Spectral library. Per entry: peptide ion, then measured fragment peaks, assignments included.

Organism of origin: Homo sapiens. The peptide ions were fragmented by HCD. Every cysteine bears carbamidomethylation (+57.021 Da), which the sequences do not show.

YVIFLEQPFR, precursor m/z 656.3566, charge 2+
110.072 4 | 115.087 4 | 120.081 13 [F immonium] | 129.102 5 | 134.993 3 |
136.076 54 [Y immonium] | 147.113 5 | 175.119 8 [y1] | 181.097 6 | 183.149 5 |
185.165 3 | 187.144 7 | 199.108 5 | 211.144 4 | 215.139 3 |
233.165 22 [int IF-CO] | 235.144 100 [a2] | 261.159 22 [int IF] | 263.139 73 [b2] | 294.181 7 |
310.176 10 | 312.191 3 | 328.165 12 | 346.176 16 | 374.243 4 [int IFL] |
376.222 13 [b3] | 384.718 17 | 402.212 15 [y3-NH3] | 419.239 22 [y3] | 423.260 7 |
424.219 3 | 431.265 9 | 437.138 4 | 459.260 15 | 479.683 5 |
495.297 3 [a4] | 523.291 4 [b4] | 529.288 6 [y4-H2O] | 530.275 7 [y4-NH3] | 547.298 29 [y4] |
570.328 8 | 577.743 5 | 594.327 5 | 620.163 3 | 622.325 6 |
648.158 4 | 671.376 10 | 676.341 43 [y5] | 705.178 13 | 748.221 8 |
750.419 4 | 758.205 4 | 768.428 58 | 776.215 39 | 789.425 56 [y6] |
844.278 3 | 881.515 6 | 936.493 91 [y7] | 982.560 7 | 986.358 8 |
1049.577 72 [y8] | 1069.388 16 | 1087.403 5 | 1148.645 4 [y9]
Estimated confidence: confident

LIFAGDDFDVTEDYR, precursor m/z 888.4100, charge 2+
129.066 4 [int AG] | 129.102 16 | 130.086 4 | 136.075 22 [Y immonium] | 147.112 11 |
159.092 14 | 173.128 13 [int VT-CO] | 175.119 24 [y1] | 183.149 9 | 185.093 5 |
191.118 19 [int FA-CO] | 199.180 100 [a2] | 201.123 16 [int VT] | 211.144 12 | 213.087 5 |
215.139 5 | 219.113 31 [int FA] | 227.175 83 [b2] | 229.118 5 | 230.113 35 |
233.165 13 [int IF-CO] | 240.098 5 | 242.150 4 | 256.128 4 | 261.159 14 [int IF] |
273.160 4 | 276.134 6 [int FAG] | 318.181 47 | 332.197 5 [int IFA] | 338.182 67 [y2] |
345.140 13 | 374.243 27 [b3] | 391.160 6 [int FAGD] | 403.270 16 | 431.267 30 |
453.209 10 [y3] | 460.181 4 | 473.204 4 | 506.190 5 | 544.350 4 |
546.296 4 | 683.302 37 [y5] | 726.326 6 | 775.323 10 [y13^2+] | 782.366 30 [y6] |
799.438 6 | 831.444 22 | 897.395 36 [y7] | 1037.981 24 | 1044.467 40 [y8] |
1076.563 4 | 1148.565 4 | 1159.485 31 [y9] | 1212.566 5 | 1213.552 9 |
1234.573 5 | 1274.513 24 [y10] | 1331.538 94 [y11] | 1381.674 4 | 1387.639 4 |
1402.573 60 [y12] | 1500.805 4 | 1549.638 59 [y13] | 1564.805 11
Estimated confidence: confident

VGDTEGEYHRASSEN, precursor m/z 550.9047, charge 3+
101.071 12 | 102.056 30 [E immonium] | 110.072 32 [H immonium] | 129.103 100 [a2] | 131.082 19 [int AS-CO] |
133.061 82 [y1] | 136.076 21 [Y immonium] | 157.097 78 [b2] | 159.076 15 [int AS] | 173.056 13 [int GD] |
187.072 19 [int EG] | 187.108 11 | 189.087 20 [int DT-CO] | 199.071 22 [int DT-H2O] | 203.103 22 [int TE-CO] |
213.087 13 [int TE-H2O] | 217.082 35 [int DT] | 228.098 12 | 231.098 28 [int TE] | 244.092 24 [y2-H2O] |
256.093 36 [int GDT-H2O] | 272.125 19 [b3] | 274.104 28 [int GDT] | 385.135 22 | 461.923 37 |
491.799 11 | 509.222 15 | 566.737 14 [y10-NH3^2+] | 571.200 16 | 573.742 11 |
575.249 40 [y10^2+] | 602.253 15 | 613.344 23 | 630.762 13 [y11-H2O^2+] | 631.264 16 [y11-NH3^2+] |
636.770 13 | 646.285 25 [y6-NH3] | 663.304 49 [y6] | 668.304 12 | 672.776 11 |
681.288 14 [y12-H2O^2+] | 681.782 36 [y12-NH3^2+] | 690.294 31 [y12^2+] | 696.292 15 | 701.287 20 |
710.297 23 | 739.300 18 [y13-NH3^2+] | 747.809 23 [y13^2+] | 758.800 14 | 767.317 28 [y14-H2O^2+] |
767.811 56 [y14-NH3^2+] | 776.319 84 [y14^2+] | 783.337 23 [y7-NH3] | 800.365 65 [y7] | 831.372 14 |
889.330 11 | 946.401 28 [y8-NH3] | 963.427 57 [y8] | 1017.450 18 | 1045.421 11 |
1092.461 13 [y9] | 1132.468 40 [y10-NH3] | 1149.491 64 [y10] | 1278.523 15 [y11]
Estimated confidence: confident

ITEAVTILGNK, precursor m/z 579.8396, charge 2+
110.072 8 | 111.256 14 | 113.558 6 | 115.122 7 | 115.868 6 |
120.081 52 | 122.378 8 | 129.102 54 [y1-H2O] | 130.087 16 [y1-NH3] | 136.076 8 |
142.114 7 | 142.123 72 | 147.112 21 [y1] | 175.119 14 | 187.144 100 [a2] |
191.118 12 | 197.128 52 [b2-H2O] | 201.087 10 [int EA] | 203.103 18 [int TE-CO] | 213.992 25 |
215.139 67 [b2] | 226.118 15 | 230.011 12 | 231.096 41 [int TE] | 284.010 38 |
302.134 19 [int TEA] | 306.991 27 | 313.022 14 | 318.176 59 [y3] | 326.171 13 [b3-H2O] |
344.585 10 | 355.069 14 | 355.881 12 | 357.068 19 | 397.209 19 [b4-H2O] |
401.203 12 [int TEAV] | 431.260 80 [y4] | 464.957 21 | 544.348 20 [y5] | 645.395 82 [y6] |
646.389 19 | 744.461 63 [y7] | 815.494 65 [y8] | 874.733 16 | 944.537 63 [y9]
Estimated confidence: confident